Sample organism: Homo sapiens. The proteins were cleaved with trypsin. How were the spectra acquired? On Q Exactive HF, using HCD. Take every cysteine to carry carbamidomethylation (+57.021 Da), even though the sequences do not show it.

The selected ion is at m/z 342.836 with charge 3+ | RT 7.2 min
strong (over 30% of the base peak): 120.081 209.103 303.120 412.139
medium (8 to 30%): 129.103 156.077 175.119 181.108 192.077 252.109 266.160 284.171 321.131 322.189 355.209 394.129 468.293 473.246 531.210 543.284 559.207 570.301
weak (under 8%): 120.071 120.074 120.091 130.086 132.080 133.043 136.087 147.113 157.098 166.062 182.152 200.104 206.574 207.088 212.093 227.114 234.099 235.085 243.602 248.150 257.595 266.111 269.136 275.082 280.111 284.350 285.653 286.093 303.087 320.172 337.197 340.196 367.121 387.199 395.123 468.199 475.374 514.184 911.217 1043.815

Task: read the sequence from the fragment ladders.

The precursor has m/z 342.836 and charge 3+, which gives a neutral mass of 1025.486 Da.

y fragments, read from the C-terminus, starting with one water and one proton (19.018):
y1 147.113: +128.095 = K
y2 284.171: +137.058 = H
y3 355.209: +71.038 = A
y4 468.293: +113.084 = L/I
How far from the last y ion to MH+? 558.20 = a gap of unknown composition

b ions: N-terminus first, starting mass one proton (1.007):
b2 252.109: +251.102 = a gap that could be H + N
b3 412.139: +160.030 = C(+57.02)
b4 559.207: +147.068 = F

Combined: (251.102 Da)CFLAHK. These steps give only the mass of each gap. Leu and Ile weigh the same, so both are written L.

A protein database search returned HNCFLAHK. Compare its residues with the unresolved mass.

- HN: calculated 251.102, observed 251.102
The whole peptide comes to 1025.487 Da, against 1025.486 measured.

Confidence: 99%
Annotated peaks: {"immonium F": 120.081, "y1-H2O": 129.103, "y1-NH3": 130.086, "immonium C(cam)": 133.043, "y1": 147.113, "internal-AH-CO": 181.108, "b3++": 206.574, "internal-AH": 209.103, "b2-H2O": 234.099, "b2-NH3": 235.085, "b2": 252.109, "y2-H2O": 266.160, "internal-NC": 275.082, "b4++": 280.111, "y2": 284.171, "internal-LAH": 322.189, "y3-H2O": 337.197, "y3": 355.209, "b3-H2O": 394.129, "b3": 412.139, "y4": 468.293, "a4": 531.210, "b4": 559.207}